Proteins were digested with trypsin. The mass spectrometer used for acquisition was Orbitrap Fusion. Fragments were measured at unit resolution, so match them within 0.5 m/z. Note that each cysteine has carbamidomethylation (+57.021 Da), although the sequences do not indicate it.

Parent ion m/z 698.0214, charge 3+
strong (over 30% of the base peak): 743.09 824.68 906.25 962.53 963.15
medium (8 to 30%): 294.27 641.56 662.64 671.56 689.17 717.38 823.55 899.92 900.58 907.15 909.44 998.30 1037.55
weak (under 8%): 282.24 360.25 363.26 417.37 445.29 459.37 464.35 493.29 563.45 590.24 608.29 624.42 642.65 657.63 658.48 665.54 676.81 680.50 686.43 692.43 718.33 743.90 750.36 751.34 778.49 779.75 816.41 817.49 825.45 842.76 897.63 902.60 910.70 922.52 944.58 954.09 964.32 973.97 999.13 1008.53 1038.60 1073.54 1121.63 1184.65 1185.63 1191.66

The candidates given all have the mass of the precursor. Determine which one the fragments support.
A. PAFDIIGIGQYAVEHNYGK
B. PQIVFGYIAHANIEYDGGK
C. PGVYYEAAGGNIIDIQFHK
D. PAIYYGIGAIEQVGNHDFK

Answer D: PAIYYGIGAIEQVGNHDFK. b and y ions matched to peaks: 7 for A, 5 for B, 6 for C and 19 for D.

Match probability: 99%
Peak assignments: 906.25 y16 2+ | 824.68 y15 2+ | 962.53 y17 2+ | 743.09 y14 2+ | 998.30 y18 2+ | 899.92 b17 2+ | 294.27 y2 | 717.38 y6 | 608.29 b5 | 282.24 b3 | 816.41 y7 | 445.29 b4 | 944.58 y8 | 1073.54 y9 | 778.49 b7 | 718.33 y6 isotope